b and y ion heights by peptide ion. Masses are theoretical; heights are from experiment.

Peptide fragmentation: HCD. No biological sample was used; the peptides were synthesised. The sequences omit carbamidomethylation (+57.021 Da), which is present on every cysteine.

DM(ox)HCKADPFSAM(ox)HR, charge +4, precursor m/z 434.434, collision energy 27
156.593|8% y2^2; 175.119|24% y1; 230.110|8% y3^2; 263.070|7% b2; 265.629|8% y4^2; 287.806|12% y7^3; 292.111|4% b7^3; 309.145|11% y5^2
312.178|36% y2; 344.631|6% b5^2; 380.149|15% b6^2; 382.679|10% y6^2; 400.129|5% b3; 431.205|100% y7^2; 437.663|70% b7^2; 445.869|7% y11^3
459.213|38% y3; 486.189|45% b8^2; 488.719|9% y8^2; 491.556|26% y12^3; 524.237|4% y9^2; 530.250|31% y4; 559.723|24% b9^2; 603.239|12% b10^2
617.282|65% y5; 638.758|10% b11^2; 759.291|6% b6; 764.351|17% y6; 874.318|8% b7

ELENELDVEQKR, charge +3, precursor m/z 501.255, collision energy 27
175.119|7% y1; 216.140|5% y3^2; 243.134|13% b2; 280.661|4% y4^2; 303.214|4% y2; 330.195|28% y5^2; 372.177|1% b3; 387.709|54% y6^2
431.272|10% y3; 444.251|67% y7^2; 486.219|1% b4; 508.772|44% y8^2; 560.315|17% y4; 565.794|100% y9^2; 630.315|79% y10^2; 659.383|11% y5
686.857|5% y11^2; 774.410|17% y6; 887.495|8% y7; 1016.537|2% y8

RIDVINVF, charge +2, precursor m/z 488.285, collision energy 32
166.086|29% y1; 265.155|5% y2; 299.190|1% b5^2; 385.219|14% b3; 484.288|50% b4; 597.372|30% b5; 711.415|100% b6; 810.483|14% b7

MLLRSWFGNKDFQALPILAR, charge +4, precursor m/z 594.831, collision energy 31
175.119|5% y1; 245.132|6% b2; 246.156|2% y2; 285.192|21% y5^2; 358.216|1% b3; 359.240|10% y3; 467.752|1% b7^2; 472.324|8% y4
514.317|3% b4; 541.942|1% b13^3; 569.377|100% y5; 601.349|2% b5; 674.845|3% b11^2; 682.461|4% y6; 711.397|5% y18^3; 721.909|1% y13^2
748.379|4% b12^2; 749.092|4% y19^3; 753.498|3% y7; 787.428|10% b6; 812.409|5% b13^2; 847.927|9% b14^2; 904.469|1% b15^2; 934.497|9% b7
991.518|3% b8; 1105.561|5% b9; 1143.652|2% y10

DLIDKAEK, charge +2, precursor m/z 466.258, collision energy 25
147.113|22% y1; 229.118|39% b2; 276.155|2% y2; 342.202|6% b3; 347.193|6% y3; 352.203|25% y6^2; 408.745|27% y7^2; 475.287|11% y4
590.314|55% y5; 656.361|7% b6; 703.398|100% y6; 785.404|12% b7

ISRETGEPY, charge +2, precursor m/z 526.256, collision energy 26
182.081|1% y1; 279.134|100% y2; 387.193|2% b7^2; 435.719|14% b8^2; 587.315|2% b5; 644.336|2% b6; 773.379|60% b7; 938.421|1% y8

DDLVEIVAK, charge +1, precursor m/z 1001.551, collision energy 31
147.113|6% y1; 218.150|13% y2; 231.061|4% b2; 317.218|21% y3; 344.145|66% b3; 430.302|25% y4; 443.214|59% b4; 559.345|18% y5
572.256|100% b5; 658.413|5% y6; 685.340|44% b6; 771.497|6% y7; 784.409|9% b7; 886.524|3% y8

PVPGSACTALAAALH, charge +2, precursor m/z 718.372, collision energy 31
156.077|46% y1; 197.128|9% b2; 269.161|9% y2; 340.198|5% y3; 411.235|5% y4; 464.239|1% y9^2; 482.272|5% y5; 595.356|3% y6
620.311|100% y13^2; 666.393|4% y7; 669.845|3% y14^2; 767.441|5% y8; 927.472|4% y9; 954.471|2% b10; 998.509|3% y10; 1025.508|3% b11
1085.541|7% y11; 1142.562|4% y12; 1239.615|13% y13